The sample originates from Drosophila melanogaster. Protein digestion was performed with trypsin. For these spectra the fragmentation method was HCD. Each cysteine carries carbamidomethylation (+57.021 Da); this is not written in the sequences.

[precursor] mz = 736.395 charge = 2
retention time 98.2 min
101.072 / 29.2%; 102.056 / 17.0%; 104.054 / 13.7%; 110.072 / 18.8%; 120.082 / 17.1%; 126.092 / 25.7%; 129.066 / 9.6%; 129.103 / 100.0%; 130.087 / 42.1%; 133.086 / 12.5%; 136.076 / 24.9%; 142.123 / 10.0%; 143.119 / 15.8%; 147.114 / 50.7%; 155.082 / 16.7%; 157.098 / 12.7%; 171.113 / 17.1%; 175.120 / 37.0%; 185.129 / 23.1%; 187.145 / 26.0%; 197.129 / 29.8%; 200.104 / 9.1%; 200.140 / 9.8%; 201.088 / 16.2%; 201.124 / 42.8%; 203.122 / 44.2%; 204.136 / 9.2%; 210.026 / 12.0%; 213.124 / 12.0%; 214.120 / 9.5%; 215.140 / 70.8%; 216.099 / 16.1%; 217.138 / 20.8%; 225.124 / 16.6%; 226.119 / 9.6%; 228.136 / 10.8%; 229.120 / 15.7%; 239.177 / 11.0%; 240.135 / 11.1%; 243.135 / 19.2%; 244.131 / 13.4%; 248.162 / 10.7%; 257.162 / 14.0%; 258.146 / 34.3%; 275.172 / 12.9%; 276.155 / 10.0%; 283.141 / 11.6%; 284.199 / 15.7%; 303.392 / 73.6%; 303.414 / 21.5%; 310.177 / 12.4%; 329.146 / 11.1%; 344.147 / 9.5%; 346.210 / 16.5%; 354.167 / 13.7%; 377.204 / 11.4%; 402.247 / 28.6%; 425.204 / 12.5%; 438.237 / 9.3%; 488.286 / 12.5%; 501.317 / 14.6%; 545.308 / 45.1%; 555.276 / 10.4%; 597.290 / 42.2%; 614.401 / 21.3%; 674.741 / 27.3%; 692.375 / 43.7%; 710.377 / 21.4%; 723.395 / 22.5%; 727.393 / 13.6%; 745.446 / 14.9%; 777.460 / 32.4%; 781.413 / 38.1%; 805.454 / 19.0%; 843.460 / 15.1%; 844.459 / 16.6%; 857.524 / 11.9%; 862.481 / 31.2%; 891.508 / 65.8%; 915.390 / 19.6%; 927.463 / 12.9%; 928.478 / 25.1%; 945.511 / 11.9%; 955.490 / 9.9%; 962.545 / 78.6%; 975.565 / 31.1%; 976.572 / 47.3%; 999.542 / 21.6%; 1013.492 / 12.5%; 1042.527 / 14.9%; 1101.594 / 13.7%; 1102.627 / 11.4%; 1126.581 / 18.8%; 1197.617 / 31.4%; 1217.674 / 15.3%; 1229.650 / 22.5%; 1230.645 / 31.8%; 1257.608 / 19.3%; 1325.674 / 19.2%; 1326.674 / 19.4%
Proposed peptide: ELQDELREIAQK
Chance of being right: 99%
Next best: none
Theoretical neutral mass: 1470.7678 Da
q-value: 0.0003
Neutral mass: 1470.775 Da
Fragment annotation: 101.07 immonium Q, 102.06 a1, 129.10 y1-H2O, 130.09 y1-NH3, 147.11 y1, 215.14 a2, 225.12 b2-H2O, 243.14 b2, 257.16 y2-H2O, 258.15 y2-NH3, 275.17 y2, 346.21 y3, 354.17 b3-NH3, 555.28 b9-NH3++, 727.39 prec-H2O++, 857.52 y7, 1013.49 b8, 1101.59 y9, 1126.58 b9, 1197.62 b10, 1229.65 y10, 1230.65 y10 iso1, 1325.67 b11, 1326.67 b11 iso1